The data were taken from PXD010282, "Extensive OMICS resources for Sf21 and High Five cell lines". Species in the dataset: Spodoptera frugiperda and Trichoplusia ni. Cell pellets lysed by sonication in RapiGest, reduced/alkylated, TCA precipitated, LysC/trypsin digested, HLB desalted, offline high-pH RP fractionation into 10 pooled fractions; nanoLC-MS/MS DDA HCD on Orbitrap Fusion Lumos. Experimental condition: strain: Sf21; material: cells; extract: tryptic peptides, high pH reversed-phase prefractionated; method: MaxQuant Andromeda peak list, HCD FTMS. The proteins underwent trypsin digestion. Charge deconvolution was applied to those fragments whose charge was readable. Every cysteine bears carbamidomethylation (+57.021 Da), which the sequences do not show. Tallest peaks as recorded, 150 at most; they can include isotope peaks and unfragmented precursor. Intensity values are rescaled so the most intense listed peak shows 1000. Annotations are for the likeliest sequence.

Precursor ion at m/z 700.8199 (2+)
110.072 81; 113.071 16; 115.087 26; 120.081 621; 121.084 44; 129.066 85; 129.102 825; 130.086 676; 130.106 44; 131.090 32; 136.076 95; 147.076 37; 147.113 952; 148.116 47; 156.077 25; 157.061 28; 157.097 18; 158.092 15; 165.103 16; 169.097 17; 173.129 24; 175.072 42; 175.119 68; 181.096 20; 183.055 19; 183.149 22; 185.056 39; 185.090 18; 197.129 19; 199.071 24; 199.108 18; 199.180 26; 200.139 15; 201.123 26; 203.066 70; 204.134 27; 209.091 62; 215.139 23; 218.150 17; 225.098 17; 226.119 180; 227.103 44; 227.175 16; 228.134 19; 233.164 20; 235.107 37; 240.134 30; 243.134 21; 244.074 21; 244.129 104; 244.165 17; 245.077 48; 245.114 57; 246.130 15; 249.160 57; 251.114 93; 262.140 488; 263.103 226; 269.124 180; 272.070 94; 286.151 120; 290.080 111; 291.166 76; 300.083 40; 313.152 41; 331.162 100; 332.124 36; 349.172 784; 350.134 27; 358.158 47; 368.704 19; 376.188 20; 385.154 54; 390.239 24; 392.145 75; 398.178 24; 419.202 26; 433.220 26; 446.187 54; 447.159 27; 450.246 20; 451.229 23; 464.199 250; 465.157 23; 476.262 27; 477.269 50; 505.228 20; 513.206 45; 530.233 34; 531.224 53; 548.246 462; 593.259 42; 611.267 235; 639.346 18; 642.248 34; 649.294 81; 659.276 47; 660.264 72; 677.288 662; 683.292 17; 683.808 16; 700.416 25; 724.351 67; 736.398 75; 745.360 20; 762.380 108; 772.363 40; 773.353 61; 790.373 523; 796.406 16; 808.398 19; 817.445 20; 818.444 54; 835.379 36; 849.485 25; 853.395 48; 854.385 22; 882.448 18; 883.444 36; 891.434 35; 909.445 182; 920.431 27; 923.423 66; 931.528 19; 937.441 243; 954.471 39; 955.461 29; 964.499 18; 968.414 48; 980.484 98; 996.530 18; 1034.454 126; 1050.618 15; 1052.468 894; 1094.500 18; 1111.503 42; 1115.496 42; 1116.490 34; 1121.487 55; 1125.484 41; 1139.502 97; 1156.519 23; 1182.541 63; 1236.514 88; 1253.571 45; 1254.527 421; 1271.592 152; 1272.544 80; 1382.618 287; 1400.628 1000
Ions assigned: 147.113 is y1, 262.140 is y2, 349.172 is y3, 464.199 is y4, 611.267 is y5, 724.351 is y6, 853.395 is y7, 968.414 is y8, 1115.496 is y9, 1271.592 is y10, 286.151 is b2, 433.220 is b3, 548.246 is b4, 677.288 is b5, 790.373 is b6, 937.441 is b7, 1052.468 is b8, 1139.502 is b9, 1254.527 is b10, 129.102 is y1-H2O, 130.086 is y1-NH3, 244.129 is y2-H2O, 245.114 is y2-NH3, 331.162 is y3-H2O, 446.187 is y4-H2O, 593.259 is y5-H2O, 835.379 is y7-H2O, 1253.571 is y10-H2O, 269.124 is b2-NH3, 530.233 is b4-H2O, 531.224 is b4-NH3, 659.276 is b5-H2O, 660.264 is b5-NH3, 772.363 is b6-H2O, 773.353 is b6-NH3, 1034.454 is b8-H2O, 1121.487 is b9-H2O, 1236.514 is b10-H2O, 649.294 is a5, 762.380 is a6, 909.445 is a7, 1111.503 is a9, 1400.628 is parent, 175.072 is int. DS-CO, 185.056 is int. DS-H2O, 203.066 is int. DS, 215.139 is int. EI-CO, 235.107 is int. FD-CO, 243.134 is int. EI, 245.077 is int. DE, 263.103 is int. FD, 332.124 is int. FDS-H2O, 350.134 is int. FDS, 358.158 is int. DEI, 376.188 is int. IFD, 392.145 is int. FDE, 419.202 is int. RFD, 505.228 is int. FDEI, 120.081 is immonium F, 121.084 is immonium F isotope, 130.106 is y1-H2O isotope, 131.090 is y1-NH3 isotope, 148.116 is y1 isotope, 1116.490 is y9 isotope
Potential peptides:
1. ERFDEIFDSDK [confident, 99%]
Chemical formula: C61H89N15O23
Calculated monoisotopic mass: 1399.6256 Da
Precursor mass error: -0.2 ppm
Explained intensity: 78%
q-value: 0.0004
Neutral mass: 1399.625 Da